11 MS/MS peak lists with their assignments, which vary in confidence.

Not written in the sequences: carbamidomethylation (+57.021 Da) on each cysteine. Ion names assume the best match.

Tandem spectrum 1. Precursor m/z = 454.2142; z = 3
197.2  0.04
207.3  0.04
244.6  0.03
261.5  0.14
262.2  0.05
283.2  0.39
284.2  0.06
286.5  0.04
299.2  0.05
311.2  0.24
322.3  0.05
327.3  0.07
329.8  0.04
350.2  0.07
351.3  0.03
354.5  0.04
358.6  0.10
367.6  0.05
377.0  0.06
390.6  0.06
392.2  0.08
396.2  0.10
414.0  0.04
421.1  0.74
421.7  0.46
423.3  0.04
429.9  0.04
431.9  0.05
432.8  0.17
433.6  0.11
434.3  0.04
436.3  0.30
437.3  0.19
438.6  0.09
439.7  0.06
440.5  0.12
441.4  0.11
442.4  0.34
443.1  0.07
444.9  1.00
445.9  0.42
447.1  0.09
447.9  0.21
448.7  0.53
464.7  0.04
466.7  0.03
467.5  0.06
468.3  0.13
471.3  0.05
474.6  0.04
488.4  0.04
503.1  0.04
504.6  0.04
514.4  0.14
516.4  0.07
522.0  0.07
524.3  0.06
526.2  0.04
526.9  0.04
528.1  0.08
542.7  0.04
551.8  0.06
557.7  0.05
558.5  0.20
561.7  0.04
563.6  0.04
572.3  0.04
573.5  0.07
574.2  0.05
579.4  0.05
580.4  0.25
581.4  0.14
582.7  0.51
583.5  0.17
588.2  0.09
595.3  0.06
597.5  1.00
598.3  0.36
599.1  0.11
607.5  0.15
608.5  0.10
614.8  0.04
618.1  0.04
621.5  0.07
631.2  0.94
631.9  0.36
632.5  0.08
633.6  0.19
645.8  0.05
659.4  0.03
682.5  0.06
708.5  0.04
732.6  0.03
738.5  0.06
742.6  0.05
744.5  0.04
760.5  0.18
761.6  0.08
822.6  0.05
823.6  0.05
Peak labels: no ion series assigned
Sequence: no confident match

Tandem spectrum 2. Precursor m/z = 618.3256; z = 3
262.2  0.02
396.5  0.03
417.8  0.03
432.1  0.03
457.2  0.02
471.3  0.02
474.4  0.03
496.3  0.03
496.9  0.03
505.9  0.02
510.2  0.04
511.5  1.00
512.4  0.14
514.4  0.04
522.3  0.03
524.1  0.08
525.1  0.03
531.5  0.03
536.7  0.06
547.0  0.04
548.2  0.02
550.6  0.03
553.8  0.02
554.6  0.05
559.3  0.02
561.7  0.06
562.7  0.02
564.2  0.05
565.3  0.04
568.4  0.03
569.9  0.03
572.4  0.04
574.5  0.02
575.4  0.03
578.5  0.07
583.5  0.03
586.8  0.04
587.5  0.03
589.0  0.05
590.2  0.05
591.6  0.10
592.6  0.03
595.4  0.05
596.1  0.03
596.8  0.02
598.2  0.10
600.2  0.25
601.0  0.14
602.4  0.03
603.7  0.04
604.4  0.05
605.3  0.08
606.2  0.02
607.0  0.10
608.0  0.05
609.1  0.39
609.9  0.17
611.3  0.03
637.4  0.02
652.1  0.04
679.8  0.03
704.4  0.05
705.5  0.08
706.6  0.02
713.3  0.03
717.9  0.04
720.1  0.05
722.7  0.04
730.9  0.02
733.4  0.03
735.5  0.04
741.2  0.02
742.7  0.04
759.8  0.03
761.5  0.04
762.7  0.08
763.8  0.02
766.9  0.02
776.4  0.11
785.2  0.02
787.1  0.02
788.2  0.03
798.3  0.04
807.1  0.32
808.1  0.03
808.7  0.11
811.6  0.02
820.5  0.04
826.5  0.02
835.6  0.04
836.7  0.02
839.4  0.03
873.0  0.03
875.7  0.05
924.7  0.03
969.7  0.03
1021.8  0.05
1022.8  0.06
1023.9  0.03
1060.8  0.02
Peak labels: no ion series assigned
Sequence: none found

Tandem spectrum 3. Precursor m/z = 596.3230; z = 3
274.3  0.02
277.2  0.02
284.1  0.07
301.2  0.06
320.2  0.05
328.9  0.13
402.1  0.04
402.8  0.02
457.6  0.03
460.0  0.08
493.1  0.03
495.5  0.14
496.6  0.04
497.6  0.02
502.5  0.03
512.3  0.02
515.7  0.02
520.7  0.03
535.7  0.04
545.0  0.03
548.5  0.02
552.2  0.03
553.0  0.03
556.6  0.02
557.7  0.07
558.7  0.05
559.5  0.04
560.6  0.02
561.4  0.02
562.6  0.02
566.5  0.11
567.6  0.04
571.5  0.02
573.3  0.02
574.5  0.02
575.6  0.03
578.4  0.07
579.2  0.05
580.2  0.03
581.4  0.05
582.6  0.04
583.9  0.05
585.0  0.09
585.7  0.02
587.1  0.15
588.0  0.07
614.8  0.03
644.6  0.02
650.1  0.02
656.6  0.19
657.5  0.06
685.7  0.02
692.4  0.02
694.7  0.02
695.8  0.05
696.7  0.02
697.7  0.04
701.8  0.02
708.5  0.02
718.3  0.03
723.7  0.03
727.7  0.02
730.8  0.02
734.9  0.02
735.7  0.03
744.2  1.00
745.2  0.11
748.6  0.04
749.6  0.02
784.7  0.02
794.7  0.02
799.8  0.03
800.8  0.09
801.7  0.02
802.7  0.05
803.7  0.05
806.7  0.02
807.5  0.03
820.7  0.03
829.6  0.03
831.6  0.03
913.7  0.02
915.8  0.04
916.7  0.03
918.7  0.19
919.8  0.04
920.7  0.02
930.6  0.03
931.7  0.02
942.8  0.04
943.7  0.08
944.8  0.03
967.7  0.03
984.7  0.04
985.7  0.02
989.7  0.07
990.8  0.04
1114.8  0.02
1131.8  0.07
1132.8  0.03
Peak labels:
m/z 502.5: y4
m/z 656.6: y6 +PG
m/z 328.9: y6++
m/z 803.7: y7 +F
m/z 744.2: y13++
m/z 800.8: y14++ +N
m/z 301.2: b2 +WN
m/z 984.7: b8
m/z 1131.8: b9 +F
m/z 566.5: b9++
m/z 657.5: y6 isotope
m/z 985.7: b8 isotope
m/z 1132.8: b9 isotope
Sequence: WNPSKELEFPGTLLR
Confidence: 85%
Mods: none; Precursor error: +3.2 ppm; Cleavages seen: 5 of 14

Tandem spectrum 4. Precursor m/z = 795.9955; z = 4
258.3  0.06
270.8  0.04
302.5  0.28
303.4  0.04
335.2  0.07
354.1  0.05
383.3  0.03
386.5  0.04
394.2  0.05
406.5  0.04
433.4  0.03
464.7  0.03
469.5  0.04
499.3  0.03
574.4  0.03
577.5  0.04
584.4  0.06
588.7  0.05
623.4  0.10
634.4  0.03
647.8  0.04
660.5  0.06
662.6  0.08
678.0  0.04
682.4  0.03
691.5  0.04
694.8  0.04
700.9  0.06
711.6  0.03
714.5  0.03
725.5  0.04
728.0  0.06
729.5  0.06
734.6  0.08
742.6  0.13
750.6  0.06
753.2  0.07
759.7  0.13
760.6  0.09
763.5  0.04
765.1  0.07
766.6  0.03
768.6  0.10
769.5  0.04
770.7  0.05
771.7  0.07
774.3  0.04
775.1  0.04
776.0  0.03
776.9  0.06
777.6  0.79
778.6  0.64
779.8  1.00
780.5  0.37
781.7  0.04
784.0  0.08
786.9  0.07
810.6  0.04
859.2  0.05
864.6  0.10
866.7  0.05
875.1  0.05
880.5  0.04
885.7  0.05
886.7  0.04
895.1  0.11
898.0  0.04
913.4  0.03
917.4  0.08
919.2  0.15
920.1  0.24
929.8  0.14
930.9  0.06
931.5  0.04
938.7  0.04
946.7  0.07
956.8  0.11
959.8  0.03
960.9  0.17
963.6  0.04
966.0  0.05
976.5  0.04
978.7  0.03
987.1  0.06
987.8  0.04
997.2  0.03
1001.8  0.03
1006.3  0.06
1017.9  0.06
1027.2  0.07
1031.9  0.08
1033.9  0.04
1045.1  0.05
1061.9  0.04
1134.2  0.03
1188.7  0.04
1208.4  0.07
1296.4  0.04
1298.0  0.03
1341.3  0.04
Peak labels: no ion series assigned
Sequence: no peptide assigned

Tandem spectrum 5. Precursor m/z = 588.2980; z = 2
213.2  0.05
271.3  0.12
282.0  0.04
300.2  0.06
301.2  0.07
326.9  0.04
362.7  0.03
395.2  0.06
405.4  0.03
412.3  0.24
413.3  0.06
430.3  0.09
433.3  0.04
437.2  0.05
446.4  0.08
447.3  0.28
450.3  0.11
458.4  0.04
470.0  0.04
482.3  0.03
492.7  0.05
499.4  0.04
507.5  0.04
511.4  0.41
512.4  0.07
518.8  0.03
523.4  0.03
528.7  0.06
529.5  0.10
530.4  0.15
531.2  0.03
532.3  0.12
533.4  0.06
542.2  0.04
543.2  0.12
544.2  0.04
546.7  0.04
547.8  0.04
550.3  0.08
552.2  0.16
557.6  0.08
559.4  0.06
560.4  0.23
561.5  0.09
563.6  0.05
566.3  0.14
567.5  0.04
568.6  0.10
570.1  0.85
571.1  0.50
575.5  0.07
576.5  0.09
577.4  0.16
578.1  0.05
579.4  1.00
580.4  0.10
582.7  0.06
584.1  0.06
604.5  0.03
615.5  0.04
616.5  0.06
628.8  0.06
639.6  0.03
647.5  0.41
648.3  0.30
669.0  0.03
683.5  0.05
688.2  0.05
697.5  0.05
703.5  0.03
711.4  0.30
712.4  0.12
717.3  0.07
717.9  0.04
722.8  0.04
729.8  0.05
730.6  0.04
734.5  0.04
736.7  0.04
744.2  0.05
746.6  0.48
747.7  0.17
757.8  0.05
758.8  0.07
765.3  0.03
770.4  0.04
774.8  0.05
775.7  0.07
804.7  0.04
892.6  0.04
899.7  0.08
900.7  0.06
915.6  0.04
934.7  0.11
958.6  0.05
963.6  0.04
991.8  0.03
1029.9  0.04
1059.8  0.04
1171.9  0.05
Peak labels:
m/z 447.3: y4
m/z 560.4: y5 +I
m/z 647.5: y6 +S
m/z 746.6: y7 +V
m/z 934.7: y9 +ST
m/z 430.3: b4
m/z 529.5: b5 +V
m/z 616.5: b6 +S
m/z 958.6: b9 +IDN
m/z 412.3: b4-H2O
m/z 511.4: b5-H2O
m/z 711.4: b7-H2O
m/z 301.2: a3
m/z 579.4: precursor-H2O++
m/z 561.5: y5 isotope
m/z 712.4: b7-H2O isotope
m/z 747.7: y7 isotope
Sequence: [Acetyl]-AQSTVSIDNAK
Confidence: 75%

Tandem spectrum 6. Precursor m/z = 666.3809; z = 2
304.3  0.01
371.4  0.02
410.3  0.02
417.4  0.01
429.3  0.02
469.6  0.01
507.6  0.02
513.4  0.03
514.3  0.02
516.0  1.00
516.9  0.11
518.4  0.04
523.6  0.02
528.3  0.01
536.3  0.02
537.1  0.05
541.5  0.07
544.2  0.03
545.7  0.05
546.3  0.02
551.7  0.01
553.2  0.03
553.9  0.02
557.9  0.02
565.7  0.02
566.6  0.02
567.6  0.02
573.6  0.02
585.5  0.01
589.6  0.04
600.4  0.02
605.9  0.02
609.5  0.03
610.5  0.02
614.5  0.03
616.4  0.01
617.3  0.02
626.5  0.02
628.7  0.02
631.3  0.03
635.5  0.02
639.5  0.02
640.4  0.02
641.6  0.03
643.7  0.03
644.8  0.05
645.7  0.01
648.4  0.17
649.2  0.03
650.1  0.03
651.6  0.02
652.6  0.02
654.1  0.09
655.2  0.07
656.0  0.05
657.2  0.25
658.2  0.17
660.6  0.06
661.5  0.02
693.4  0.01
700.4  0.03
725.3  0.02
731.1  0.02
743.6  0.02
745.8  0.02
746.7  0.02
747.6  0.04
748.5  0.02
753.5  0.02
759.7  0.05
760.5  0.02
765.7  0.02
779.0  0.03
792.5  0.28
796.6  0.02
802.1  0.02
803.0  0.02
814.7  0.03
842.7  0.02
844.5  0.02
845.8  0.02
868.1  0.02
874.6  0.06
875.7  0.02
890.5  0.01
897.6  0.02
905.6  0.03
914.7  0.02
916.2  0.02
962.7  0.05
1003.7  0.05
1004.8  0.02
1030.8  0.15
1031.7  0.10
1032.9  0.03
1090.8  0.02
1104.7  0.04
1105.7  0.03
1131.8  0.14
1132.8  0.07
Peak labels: no ion series assigned
Sequence: unassigned

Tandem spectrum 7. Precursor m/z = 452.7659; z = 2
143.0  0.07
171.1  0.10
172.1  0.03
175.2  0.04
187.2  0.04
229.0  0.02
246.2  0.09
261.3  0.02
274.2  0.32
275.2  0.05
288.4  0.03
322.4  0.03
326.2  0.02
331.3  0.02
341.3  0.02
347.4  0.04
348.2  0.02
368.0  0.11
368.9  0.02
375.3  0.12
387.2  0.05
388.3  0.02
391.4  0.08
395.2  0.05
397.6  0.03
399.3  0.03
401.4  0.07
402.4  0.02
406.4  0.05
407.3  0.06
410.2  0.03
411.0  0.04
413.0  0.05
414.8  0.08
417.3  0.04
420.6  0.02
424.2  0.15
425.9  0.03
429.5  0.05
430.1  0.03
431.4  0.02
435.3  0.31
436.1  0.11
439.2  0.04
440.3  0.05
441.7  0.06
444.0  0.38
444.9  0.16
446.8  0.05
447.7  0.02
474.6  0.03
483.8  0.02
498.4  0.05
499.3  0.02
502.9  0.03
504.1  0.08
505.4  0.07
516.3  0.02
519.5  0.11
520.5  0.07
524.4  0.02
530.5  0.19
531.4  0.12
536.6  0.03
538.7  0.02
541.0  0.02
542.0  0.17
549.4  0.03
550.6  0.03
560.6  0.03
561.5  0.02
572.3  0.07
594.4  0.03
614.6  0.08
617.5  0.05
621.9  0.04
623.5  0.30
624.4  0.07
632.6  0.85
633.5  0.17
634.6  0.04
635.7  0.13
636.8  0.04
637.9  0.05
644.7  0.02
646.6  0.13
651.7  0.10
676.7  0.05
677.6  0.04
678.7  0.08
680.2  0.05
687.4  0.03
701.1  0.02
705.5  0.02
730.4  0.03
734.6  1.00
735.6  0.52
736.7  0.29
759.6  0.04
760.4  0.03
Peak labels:
m/z 175.2: y1 +R
m/z 288.4: y2 +I
m/z 401.4: y3 +I
m/z 530.5: y4 +E
m/z 734.6: y6 +GF
m/z 368.0: y6++
m/z 424.2: y7++ +I
m/z 171.1: b2 +GI
m/z 375.3: b4 +GF
m/z 617.5: b6 +EI
m/z 444.0: precursor-H2O++
m/z 402.4: y3 isotope
m/z 735.6: y6 isotope
Sequence: GIGFEIIR
Confidence: 90%
Mods: none; Precursor error: -0.6 ppm; Cleavages seen: 6 of 7

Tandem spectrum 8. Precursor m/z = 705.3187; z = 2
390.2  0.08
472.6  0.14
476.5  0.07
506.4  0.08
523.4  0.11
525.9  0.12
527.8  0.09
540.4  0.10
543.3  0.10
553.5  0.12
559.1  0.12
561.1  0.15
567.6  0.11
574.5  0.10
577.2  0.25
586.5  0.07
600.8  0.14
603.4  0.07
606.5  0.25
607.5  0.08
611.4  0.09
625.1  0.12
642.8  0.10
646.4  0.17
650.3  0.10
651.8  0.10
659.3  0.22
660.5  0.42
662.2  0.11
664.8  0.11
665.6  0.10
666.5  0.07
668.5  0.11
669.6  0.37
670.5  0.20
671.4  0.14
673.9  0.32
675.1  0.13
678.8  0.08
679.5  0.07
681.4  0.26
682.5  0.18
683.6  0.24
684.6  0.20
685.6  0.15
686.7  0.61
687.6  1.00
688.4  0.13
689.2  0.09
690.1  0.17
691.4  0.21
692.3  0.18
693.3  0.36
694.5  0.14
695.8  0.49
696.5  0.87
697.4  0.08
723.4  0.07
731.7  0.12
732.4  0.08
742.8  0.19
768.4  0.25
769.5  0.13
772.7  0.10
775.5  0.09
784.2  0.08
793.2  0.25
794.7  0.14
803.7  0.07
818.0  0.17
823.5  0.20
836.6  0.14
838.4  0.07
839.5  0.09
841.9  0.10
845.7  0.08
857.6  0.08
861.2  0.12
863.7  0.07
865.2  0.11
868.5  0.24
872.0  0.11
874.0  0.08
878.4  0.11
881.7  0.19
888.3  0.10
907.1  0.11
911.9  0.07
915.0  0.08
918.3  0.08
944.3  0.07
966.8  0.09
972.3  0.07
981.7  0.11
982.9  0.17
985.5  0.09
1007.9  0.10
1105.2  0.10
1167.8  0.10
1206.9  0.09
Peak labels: no ion series assigned
Sequence: unknown

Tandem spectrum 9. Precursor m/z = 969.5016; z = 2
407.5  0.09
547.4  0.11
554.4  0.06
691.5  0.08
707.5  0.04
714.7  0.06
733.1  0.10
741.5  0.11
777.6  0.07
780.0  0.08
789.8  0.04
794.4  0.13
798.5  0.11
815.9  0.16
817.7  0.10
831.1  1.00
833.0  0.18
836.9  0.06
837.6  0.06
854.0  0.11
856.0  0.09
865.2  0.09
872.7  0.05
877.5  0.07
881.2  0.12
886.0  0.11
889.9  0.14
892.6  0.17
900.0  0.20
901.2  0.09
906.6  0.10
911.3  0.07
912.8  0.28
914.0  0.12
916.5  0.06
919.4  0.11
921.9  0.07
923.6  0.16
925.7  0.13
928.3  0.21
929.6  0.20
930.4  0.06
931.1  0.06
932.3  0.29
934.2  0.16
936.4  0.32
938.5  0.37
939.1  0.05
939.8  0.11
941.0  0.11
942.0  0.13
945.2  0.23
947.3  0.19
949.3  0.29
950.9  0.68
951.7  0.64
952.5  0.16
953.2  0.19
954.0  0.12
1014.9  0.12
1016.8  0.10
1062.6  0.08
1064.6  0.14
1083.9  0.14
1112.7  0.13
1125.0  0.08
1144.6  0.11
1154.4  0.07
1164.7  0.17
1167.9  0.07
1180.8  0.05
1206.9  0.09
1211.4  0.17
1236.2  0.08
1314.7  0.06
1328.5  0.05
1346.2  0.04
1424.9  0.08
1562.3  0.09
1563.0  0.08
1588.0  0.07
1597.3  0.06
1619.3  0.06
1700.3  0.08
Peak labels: no ion series assigned
Sequence: not identified

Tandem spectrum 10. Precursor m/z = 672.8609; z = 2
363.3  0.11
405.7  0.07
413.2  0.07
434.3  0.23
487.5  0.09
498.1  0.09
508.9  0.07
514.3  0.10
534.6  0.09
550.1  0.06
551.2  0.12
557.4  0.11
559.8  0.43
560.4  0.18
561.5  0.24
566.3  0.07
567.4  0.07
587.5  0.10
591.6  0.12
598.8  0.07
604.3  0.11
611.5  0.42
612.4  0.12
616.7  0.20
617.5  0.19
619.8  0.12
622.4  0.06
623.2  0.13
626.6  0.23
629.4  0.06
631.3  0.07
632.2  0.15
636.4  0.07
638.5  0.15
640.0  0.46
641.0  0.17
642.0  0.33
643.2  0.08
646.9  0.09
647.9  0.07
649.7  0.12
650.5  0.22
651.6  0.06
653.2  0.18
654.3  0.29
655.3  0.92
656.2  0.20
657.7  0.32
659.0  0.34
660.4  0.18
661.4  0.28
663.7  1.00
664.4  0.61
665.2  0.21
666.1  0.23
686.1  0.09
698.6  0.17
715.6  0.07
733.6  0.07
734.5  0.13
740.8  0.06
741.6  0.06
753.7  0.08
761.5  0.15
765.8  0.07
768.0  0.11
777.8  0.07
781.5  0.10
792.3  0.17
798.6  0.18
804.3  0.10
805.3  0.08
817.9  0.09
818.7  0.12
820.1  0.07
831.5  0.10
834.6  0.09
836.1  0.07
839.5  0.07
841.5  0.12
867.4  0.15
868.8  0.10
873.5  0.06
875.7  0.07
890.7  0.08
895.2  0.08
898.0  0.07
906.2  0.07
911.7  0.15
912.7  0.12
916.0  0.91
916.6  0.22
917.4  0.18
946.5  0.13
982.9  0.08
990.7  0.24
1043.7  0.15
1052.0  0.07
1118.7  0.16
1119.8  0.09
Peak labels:
m/z 363.3: y3 +STR
m/z 434.3: y4 +A
m/z 761.5: y7 +DVL
m/z 875.7: y8 +N
m/z 990.7: y9 +D
m/z 1118.7: y10 +Q
m/z 559.8: y10++
m/z 798.6: b7
m/z 911.7: b8 +L
m/z 629.4: y6-NH3
m/z 566.3: b5-H2O
m/z 781.5: b7-NH3
m/z 663.7: precursor-H2O++
m/z 1119.8: y10 isotope
Sequence: LIQDNDVLASTR
Confidence: 90%
Mods: none; Precursor error: +2.0 ppm; Cleavages seen: 7 of 11

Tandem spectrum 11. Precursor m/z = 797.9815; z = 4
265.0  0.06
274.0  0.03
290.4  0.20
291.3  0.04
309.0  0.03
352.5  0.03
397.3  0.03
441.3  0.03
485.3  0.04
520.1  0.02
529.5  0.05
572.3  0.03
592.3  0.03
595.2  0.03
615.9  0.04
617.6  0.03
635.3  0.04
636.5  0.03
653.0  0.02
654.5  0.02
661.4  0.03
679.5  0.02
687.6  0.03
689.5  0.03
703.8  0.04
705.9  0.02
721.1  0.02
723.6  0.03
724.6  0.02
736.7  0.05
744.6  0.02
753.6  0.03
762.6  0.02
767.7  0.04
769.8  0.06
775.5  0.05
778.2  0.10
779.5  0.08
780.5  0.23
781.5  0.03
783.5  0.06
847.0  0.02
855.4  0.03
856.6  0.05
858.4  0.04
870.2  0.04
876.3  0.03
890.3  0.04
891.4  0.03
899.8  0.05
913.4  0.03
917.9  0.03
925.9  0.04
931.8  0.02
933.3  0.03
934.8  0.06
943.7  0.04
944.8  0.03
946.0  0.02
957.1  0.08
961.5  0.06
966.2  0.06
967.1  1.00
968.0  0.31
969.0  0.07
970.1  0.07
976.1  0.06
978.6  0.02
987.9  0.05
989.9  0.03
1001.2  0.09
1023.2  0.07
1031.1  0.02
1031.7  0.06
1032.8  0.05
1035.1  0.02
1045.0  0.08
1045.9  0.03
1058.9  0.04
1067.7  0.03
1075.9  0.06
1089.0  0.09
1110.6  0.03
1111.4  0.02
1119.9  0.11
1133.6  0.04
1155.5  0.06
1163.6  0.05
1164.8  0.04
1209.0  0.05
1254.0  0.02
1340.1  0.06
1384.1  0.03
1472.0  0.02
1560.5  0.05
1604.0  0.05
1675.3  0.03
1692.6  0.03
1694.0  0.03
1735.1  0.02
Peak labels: no ion series assigned
Sequence: no peptide assigned

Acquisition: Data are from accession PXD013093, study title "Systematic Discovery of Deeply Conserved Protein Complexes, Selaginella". Species: Selaginella moellendorffii. Enzymatic digestion was performed using trypsin. Measurements were performed with Orbitrap Fusion Lumos as the instrument. Fragment m/z values are accurate only to about 0.5.